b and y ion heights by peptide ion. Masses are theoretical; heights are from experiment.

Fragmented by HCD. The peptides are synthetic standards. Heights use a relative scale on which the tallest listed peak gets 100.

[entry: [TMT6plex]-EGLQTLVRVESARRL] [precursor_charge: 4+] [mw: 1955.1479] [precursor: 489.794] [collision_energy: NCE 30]
ProductMz,Height [%],ion
301.6903,100,y5(2+)
416.2343,67,b2
529.3184,67,b3
677.8983,67,b10(2+)

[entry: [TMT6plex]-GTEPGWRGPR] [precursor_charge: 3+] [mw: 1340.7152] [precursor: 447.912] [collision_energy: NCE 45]
ProductMz,Height [%],ion
175.1190,100,y1
388.2393,91,b2
517.2819,91,b3
329.1932,60,y3
287.1917,52,b1
413.2275,52,y7(2+)
272.1717,30,y2
671.3562,23,b5
614.3347,12,b4
825.4478,9,y7
728.3951,6,y6
336.1904,5,y5(2+)
243.1508,4,y4(2+)
364.7012,3,y6(2+)
485.2943,2,y4

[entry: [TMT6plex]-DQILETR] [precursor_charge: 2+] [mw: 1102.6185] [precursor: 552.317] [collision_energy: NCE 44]
ProductMz,Height [%],ion
276.1666,100,y2
473.2557,76,b2
175.1190,66,y1
345.1971,46,b1
586.3398,41,b3
759.4359,15,y6
699.4238,14,b4
828.4664,7,b5
518.2933,6,y4
405.2092,4,y3
631.3774,3,y5

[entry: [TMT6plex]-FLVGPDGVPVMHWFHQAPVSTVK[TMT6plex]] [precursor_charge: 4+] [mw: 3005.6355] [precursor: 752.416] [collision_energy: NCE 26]
ProductMz,Height [%],ion
997.0376,100,y15(2+)
716.7065,87,b17(3+)
665.0275,60,y15(3+)
859.5450,50,y6
430.2762,43,y6(2+)
663.4238,43,y4
915.5137,43,b7
1075.0825,43,y17(2+)
1074.5562,40,b17(2+)
1014.5822,37,b8
782.0803,33,b19(3+)
376.2757,27,y1
693.0275,27,b16(3+)
833.4568,20,y12(2+)
475.3441,17,y2
589.3911,17,b3
646.4125,13,b4
858.4922,13,b6
975.0083,13,b15(2+)
576.3918,10,y3
898.9770,10,y13(2+)
465.7947,7,y7(2+)
811.0909,7,b20(3+)

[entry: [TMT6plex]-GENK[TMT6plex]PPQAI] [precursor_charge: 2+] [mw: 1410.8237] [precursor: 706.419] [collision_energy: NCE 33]
ProductMz,Height [%],ion
605.3532,100,b7(2+)
640.8718,80,b8(2+)
525.3031,63,y5
887.5351,33,b4
444.2712,32,b4(2+)
492.7976,18,b5(2+)
416.2343,14,b2
530.2772,9,b3
996.6039,8,y7
882.5610,6,y6
428.2504,5,y4
287.1917,4,b1
1125.6465,4,y8

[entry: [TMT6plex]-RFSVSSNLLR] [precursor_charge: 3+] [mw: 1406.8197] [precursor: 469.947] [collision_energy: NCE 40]
ProductMz,Height [%],ion
175.1190,100,y1
504.2772,82,b7(2+)
689.3940,49,y6
602.3621,28,y5
447.2558,26,b6(2+)
1007.5472,26,b7
401.2871,20,y3
193.6393,17,b1(2+)
875.4945,16,y8
515.3300,15,y4
288.2030,14,y2
438.2509,12,y8(2+)
310.6895,10,b3(2+)
788.4625,10,y7
403.7397,9,b5(2+)
267.1735,8,b2(2+)
893.5042,8,b6
1022.5629,8,y9
560.8193,7,b8(2+)
301.6847,6,y5(2+)
386.2713,4,b1
394.7349,4,y7(2+)
617.3613,4,b9(2+)
360.2237,3,b4(2+)
620.3718,3,b3
806.4722,2,b5
533.3397,1,b2
719.4402,1,b4

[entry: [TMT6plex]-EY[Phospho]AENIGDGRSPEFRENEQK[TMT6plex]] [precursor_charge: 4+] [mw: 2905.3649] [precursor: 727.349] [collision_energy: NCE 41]
ProductMz,Height [%],ion
569.2988,100,y12(3+)
664.3430,78,y15(3+)
590.3196,57,y7(2+)
916.3651,39,b5
376.2757,38,y1
703.3673,37,y9(2+)
673.2796,35,b3
359.2128,32,b1
802.3221,32,b4
746.8833,29,y10(2+)
504.3343,24,y2
602.2424,24,b2
607.6411,15,y13(3+)
1201.4976,15,b8
853.4446,11,y12(2+)
876.4624,11,y5
864.3774,10,b13(2+)
633.3769,8,y3
1029.4492,8,b6
1086.4706,6,b7
626.6483,5,y14(3+)
654.8409,5,y8(2+)
702.3573,5,y16(3+)
745.3715,4,y17(3+)
769.0505,4,y18(3+)
937.9116,4,b14(2+)
516.7854,2,y6(2+)

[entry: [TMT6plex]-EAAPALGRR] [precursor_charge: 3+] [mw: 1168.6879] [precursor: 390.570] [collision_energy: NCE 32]
ProductMz,Height [%],ion
501.2870,100,b3
430.2499,47,b2
175.1190,33,y1
669.3769,30,b5
335.2114,23,y6(2+)
406.2485,17,y8(2+)
359.2128,14,b1
388.2415,13,y3
572.3627,10,y5
498.2954,7,b8(2+)
251.1664,6,y4(2+)
370.7299,5,y7(2+)
598.3398,4,b4
811.4897,4,y8
331.2201,3,y2
194.6244,2,y3(2+)
740.4526,2,y7
782.4610,2,b6
839.4824,2,b7

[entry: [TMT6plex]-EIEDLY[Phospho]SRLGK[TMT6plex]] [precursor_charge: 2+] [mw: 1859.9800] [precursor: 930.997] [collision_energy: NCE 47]
ProductMz,Height [%],ion
359.2128,100,b1
716.3664,45,b4
433.2972,25,y2
472.2969,20,b2
546.3813,15,y3
376.2757,14,y1
601.3395,14,b3
829.4504,8,b5
702.4824,3,y4
789.5144,2,y5
1145.6282,1,y7

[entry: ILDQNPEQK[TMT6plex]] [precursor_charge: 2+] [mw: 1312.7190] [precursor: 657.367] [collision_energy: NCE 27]
ProductMz,Height [%],ion
730.4297,100,y4
584.3038,26,b5
376.2757,20,y1
844.4726,17,y5
365.7185,14,y4(2+)
227.1754,10,b2
544.2827,10,y7(2+)
422.7399,8,y5(2+)
470.2609,8,b4
504.3343,8,y2
342.2024,7,b3
633.3769,7,y3
486.7692,4,y6(2+)
1087.5581,4,y7
600.8247,3,y8(2+)

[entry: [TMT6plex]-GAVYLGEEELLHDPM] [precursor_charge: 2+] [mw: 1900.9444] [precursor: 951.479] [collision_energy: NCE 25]
ProductMz,Height [%],ion
828.4276,100,b13(2+)
770.9141,17,b12(2+)
919.5087,13,b7
499.1969,12,y4
1177.5939,6,b9
1290.6779,6,b10
1403.7620,6,b11
247.1111,4,y2
733.4446,4,b5
362.1380,3,y3
457.2972,3,b3
612.2810,3,y5
620.3605,3,b4
790.4661,2,b6
876.9539,2,b14(2+)
1048.5513,2,b8
358.2288,1,b2
725.3651,1,y6

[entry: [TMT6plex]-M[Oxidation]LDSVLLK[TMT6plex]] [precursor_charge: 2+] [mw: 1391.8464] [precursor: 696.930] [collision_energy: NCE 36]
ProductMz,Height [%],ion
788.5443,100,y5
376.2757,80,y1
489.3598,54,y2
602.4438,53,y3
1016.6553,36,y7
903.5712,34,y6
377.2056,28,b1
605.3166,26,b3
701.5123,22,y4
904.5011,15,b6
791.4171,14,b5
1017.5852,10,b7
692.3486,9,b4
490.2897,8,b2

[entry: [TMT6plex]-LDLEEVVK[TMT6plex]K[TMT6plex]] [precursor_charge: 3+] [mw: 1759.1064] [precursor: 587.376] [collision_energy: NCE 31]
ProductMz,Height [%],ion
651.9235,100,y7(2+)
709.4370,52,y8(2+)
458.2812,46,b2
466.3389,33,y4(2+)
530.8602,31,y5(2+)
692.9262,27,b8(2+)
829.4504,22,b5
595.3815,21,y6(2+)
343.2543,18,b1
700.4079,18,b4
376.2757,14,y1
416.8047,12,y3(2+)
733.5336,10,y2
367.2704,8,y2(2+)
928.5189,8,b6
571.3653,7,b3
832.6021,6,y3
1027.5873,5,b7

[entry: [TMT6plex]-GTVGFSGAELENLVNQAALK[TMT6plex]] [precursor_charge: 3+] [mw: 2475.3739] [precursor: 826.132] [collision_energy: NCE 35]
ProductMz,Height [%],ion
376.2757,100,y1
1035.5309,83,b9
560.3969,61,y3
489.3598,54,y2
873.5355,51,y6
631.4340,47,y4
906.4882,33,b8
691.3976,28,b5
972.6039,25,y7
835.4511,21,b7
778.4297,19,b6
1148.6149,19,b10
1277.6575,17,b11
1391.7004,16,b12
487.3078,15,b3
759.4926,14,y5
544.3292,11,b4
1504.7845,7,b13
388.2393,5,b2
1603.8529,4,b14
1085.6880,3,y8
1199.7310,3,y9